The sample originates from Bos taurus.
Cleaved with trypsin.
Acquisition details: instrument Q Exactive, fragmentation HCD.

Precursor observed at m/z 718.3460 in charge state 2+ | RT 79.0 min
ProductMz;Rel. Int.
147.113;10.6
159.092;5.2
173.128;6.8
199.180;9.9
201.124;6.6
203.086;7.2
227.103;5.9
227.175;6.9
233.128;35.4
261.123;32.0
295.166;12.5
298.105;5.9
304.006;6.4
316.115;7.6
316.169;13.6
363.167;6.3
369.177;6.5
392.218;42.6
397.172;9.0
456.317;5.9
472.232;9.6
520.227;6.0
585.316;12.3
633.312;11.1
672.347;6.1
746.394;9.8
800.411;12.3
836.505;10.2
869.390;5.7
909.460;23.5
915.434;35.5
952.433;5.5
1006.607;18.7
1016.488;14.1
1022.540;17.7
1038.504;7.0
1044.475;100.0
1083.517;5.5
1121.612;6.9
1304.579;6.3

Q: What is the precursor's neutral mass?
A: 1434.677 Da. Working: subtract the proton mass 1.00728 from the m/z, then multiply by 2.

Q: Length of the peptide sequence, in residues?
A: It contains 11 residues.

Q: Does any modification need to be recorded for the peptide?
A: No, none.

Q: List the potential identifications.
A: RWELSQDEPYL (prob. 99%)

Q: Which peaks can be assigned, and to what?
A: [(295.166, "y2"), (392.218, "y3"), (472.232, "b3"), (585.316, "b4"), (672.347, "b5"), (800.411, "b6"), (915.434, "b7"), (1044.475, "b8"), (1016.488, "a8"), (173.128, "LS-28 internal"), (201.124, "LS internal"), (227.103, "EP internal"), (233.128, "PY-28 internal"), (261.123, "PY internal"), (159.092, "Imm-W")]

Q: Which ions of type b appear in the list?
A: b3, b4, b5, b6, b7 and b8.